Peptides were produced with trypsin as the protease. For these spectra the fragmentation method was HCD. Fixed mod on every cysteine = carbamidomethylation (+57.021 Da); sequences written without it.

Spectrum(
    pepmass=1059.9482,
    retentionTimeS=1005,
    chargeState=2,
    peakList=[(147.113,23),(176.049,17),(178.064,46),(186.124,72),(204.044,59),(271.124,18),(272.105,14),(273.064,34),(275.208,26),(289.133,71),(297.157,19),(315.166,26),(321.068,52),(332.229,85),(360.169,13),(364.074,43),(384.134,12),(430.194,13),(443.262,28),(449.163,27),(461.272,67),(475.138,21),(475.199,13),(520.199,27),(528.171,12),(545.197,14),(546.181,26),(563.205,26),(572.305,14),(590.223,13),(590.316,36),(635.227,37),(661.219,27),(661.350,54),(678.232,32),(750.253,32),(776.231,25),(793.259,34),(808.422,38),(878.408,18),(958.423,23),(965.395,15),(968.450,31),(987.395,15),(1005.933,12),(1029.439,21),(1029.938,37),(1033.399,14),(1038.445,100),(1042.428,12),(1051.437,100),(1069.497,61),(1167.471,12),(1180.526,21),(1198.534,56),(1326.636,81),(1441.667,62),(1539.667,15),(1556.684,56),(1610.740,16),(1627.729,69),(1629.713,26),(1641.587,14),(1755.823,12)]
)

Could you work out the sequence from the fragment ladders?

The neutral mass calculated from the precursor m/z 1059.9482 and charge 2+ is 2117.882 Da.

y series, read from the C-terminus, beginning at water plus a proton (19.018):
y1 147.113: +128.095 = K
y2 275.208: +128.095 = K
y3 332.229: +57.021 = G
y4 461.272: +129.043 = E
y5 590.316: +129.044 = E
y6 661.350: +71.034 = A
y7 808.422: +147.072 = F
y8 968.450: +160.028 = C(+57.02)
y9 1069.497: +101.047 = T
y10 1198.534: +129.037 = E
y11 1326.636: +128.102 = K
y12 1441.667: +115.031 = D
y13 1556.684: +115.017 = D
y14 1627.729: +71.045 = A
y15 1755.823: +128.094 = K
MH+ minus the last y ion: 363.07 = an unresolved gap

The b ladder begins at 1.007 (a proton) and is read from the N-terminus:
b1 204.044: +203.037 = C(+57.02) with the terminal +43.01
b2 364.074: +160.030 = C(+57.02)
b4 563.205: +199.131 = a gap, perhaps A + K
b5 678.232: +115.027 = D
b6 793.259: +115.027 = D

The match is [+43.0058]-CCKADDKETCFAEEGKK (calculated mass 2117.882 Da).

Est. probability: 99%
Peak labels: y1 = 147.113; a1 = 176.049; GK internal = 186.124; b1 = 204.044; y2 = 275.208; CK internal = 289.133; KAD internal = 315.166; y3 = 332.229; CKA internal = 360.169; b2 = 364.074; KADD internal = 430.194; y4-H2O = 443.262; y4 = 461.272; b3-NH3 = 475.138; CKAD internal = 475.199; b4-H2O = 545.197; b4-NH3 = 546.181; b4 = 563.205; y5-H2O = 572.305; y5 = 590.316; y6 = 661.350; b5 = 678.232; b6-NH3 = 776.231; b6 = 793.259; y7 = 808.422; y15++ = 878.408; y16++ = 958.423; y8 = 968.450; precursor-NH3++ = 1051.437; y9 = 1069.497; y10-H2O = 1180.526; y10 = 1198.534; y11 = 1326.636; y12 = 1441.667; y13-NH3 = 1539.667; y13 = 1556.684; y14 = 1627.729; b13-NH3 = 1641.587; y15 = 1755.823